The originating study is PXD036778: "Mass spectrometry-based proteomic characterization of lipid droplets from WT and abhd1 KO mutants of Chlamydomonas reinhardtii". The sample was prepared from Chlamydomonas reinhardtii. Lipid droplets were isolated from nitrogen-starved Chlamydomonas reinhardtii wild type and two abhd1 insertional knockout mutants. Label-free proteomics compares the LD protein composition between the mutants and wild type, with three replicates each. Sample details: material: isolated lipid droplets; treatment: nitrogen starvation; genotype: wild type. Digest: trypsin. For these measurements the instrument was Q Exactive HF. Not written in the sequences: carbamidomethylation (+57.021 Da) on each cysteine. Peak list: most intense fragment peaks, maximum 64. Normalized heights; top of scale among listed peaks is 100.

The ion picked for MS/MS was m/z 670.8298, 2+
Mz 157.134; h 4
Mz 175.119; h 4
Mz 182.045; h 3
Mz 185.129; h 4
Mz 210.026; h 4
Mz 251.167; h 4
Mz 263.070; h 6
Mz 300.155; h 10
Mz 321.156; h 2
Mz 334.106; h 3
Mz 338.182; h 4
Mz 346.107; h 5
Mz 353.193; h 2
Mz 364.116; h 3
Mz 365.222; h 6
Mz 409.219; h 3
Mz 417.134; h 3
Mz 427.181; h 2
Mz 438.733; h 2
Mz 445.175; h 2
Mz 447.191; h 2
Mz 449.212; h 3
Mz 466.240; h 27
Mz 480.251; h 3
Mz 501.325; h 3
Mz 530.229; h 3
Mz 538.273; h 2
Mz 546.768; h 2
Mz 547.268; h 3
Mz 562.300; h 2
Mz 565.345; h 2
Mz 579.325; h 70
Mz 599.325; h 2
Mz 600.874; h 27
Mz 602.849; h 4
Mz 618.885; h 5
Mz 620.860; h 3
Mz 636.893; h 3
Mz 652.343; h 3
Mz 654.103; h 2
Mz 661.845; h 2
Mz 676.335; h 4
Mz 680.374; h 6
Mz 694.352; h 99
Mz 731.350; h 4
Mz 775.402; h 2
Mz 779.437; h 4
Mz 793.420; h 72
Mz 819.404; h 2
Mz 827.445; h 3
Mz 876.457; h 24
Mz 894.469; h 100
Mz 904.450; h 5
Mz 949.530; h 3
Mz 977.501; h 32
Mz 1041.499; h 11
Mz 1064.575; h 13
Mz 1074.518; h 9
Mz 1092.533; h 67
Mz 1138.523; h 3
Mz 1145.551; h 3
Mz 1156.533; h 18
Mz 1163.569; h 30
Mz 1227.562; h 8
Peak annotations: 175.119 -> y1 | 338.182 -> y2 | 409.219 -> y3 | 466.240 -> y4 | 579.325 -> y5 | 694.352 -> y6 | 793.420 -> y7 | 894.469 -> y8 | 1041.499 -> y9 | 1156.533 -> y10 | 1227.562 -> y11 | 185.129 -> b2 | 300.155 -> b3 | 447.191 -> b4 | 321.156 -> y2-NH3 | 449.212 -> y4-NH3 | 562.300 -> y5-NH3 | 676.335 -> y6-H2O | 775.402 -> y7-H2O | 876.457 -> y8-H2O | 438.733 -> y8-H2O^2 | 977.501 -> y9-CH4SO | 1092.533 -> y10-CH4SO | 1138.523 -> y10-H2O | 1163.569 -> y11-CH4SO | 530.229 -> b5-H2O | 157.134 -> a2 | 263.070 -> int DM(+15.99) | 334.106 -> int ADM(+15.99) | 346.107 -> int DM(+15.99)T-H2O | 364.116 -> int DM(+15.99)T
Rank 1: LADM(+15.99)TVDLGAYR (confidence 99%)
Modified residues: oxidation on M4
Chemical formula: C57H93N15O20S
Precursor mass error: +0.6 ppm
Intensity explained: 82%
Bond coverage: 11 of 11
Neutral mass: 1339.645 Da